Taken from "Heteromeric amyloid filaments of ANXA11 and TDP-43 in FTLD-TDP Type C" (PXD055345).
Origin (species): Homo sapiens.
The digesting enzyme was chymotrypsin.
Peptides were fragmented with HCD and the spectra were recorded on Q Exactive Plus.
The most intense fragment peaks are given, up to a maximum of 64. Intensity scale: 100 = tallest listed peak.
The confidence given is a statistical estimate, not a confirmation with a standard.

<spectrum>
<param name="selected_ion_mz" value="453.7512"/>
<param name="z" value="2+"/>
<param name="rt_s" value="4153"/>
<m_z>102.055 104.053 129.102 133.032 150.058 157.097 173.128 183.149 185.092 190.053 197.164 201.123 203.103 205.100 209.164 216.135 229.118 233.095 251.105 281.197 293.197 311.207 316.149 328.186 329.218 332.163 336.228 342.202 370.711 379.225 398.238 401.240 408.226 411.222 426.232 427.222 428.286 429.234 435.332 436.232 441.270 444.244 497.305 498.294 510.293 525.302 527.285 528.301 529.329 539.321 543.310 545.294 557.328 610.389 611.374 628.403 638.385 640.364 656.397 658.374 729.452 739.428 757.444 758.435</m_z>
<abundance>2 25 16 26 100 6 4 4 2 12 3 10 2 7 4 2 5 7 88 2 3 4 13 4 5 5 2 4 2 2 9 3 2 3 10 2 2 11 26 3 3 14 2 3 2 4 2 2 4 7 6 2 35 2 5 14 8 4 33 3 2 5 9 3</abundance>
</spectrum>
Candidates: {"KSLDLVTM": "99%"}
Theoretical neutral mass: 905.4892 Da | Explained intensity: 71% | Cleavage: one end was not made by the enzyme
Interpreted peaks:
m/z 150.058: y1
m/z 251.105: y2
m/z 216.135: b2
m/z 329.218: b3
m/z 444.244: b4
m/z 557.328: b5
m/z 656.397: b6
m/z 757.444: b7
m/z 379.225: b7^2+
m/z 233.095: y2-18
m/z 332.163: y3-18
m/z 311.207: b3-18
m/z 426.232: b4-18
m/z 427.222: b4-17
m/z 539.321: b5-18
m/z 638.385: b6-18
m/z 739.428: b7-18
m/z 370.711: b7-17^2+
m/z 529.329: a5
m/z 628.403: a6
m/z 729.452: a7
m/z 173.128: internal SL-28
m/z 201.123: internal SL
m/z 229.118: internal LD
m/z 316.149: internal SLD
m/z 328.186: internal DLV
m/z 342.202: internal LDL
m/z 429.234: internal SLDL
m/z 441.270: internal LDLV
m/z 104.053: imm. M